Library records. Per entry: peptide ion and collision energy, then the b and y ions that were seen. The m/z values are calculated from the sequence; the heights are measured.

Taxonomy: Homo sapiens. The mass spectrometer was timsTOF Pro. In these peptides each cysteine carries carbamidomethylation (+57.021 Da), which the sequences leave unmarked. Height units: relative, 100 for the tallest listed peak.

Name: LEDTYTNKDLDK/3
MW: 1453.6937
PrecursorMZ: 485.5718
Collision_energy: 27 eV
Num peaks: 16
262.140 28 y2
375.224 43 y3
459.209 34 b4
490.251 11 y4
498.753 46 y8^2
540.746 15 b9^2
549.277 47 y9^2
606.791 52 y10^2
618.346 26 y5
622.272 53 b5
671.312 33 y11^2
723.320 29 b6
732.389 40 y6
833.436 100 y7
996.500 35 y8
1097.547 27 y9

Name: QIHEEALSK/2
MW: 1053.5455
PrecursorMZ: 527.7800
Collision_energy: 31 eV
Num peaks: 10
379.209 56 b3
418.266 47 y4
508.251 28 b4
547.309 59 y5
637.294 29 b5
676.351 35 y6
708.331 37 b6
813.410 100 y7
821.415 46 b7
926.494 23 y8

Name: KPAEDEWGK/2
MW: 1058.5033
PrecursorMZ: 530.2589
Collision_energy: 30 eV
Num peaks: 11
297.192 48 b3
390.214 39 y3
519.256 33 y4
541.262 78 b5
634.283 31 y5
670.304 4 b6
763.326 100 y6
834.363 43 y7
856.384 28 b7
913.405 52 b8
931.416 77 y8

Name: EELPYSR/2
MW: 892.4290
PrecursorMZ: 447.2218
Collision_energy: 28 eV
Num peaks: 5
262.151 39 y2
425.214 13 y3
522.267 100 y4
635.351 32 y5
764.394 12 y6

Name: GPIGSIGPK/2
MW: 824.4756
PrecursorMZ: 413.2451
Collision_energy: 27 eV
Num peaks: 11
244.166 7 y2
268.166 10 b3
301.187 18 y3
325.187 4 b4
412.219 6 b5
414.271 5 y4
501.303 15 y5
525.303 2 b6
558.325 100 y6
671.409 11 y7
768.461 5 y8

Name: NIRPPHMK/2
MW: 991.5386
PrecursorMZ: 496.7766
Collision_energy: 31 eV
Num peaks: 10
278.153 17 y2
384.235 100 b3
415.212 53 y3
481.288 28 b4
512.265 40 y4
609.318 74 y5
715.400 63 b6
765.419 55 y6
846.440 44 b7
878.503 44 y7

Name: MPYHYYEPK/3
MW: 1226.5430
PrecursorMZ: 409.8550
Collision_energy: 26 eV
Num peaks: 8
244.166 54 y2
373.208 73 y3
418.701 88 y6^2
536.271 47 y4
692.286 64 b5
699.335 32 y5
836.394 100 y6
999.457 51 y7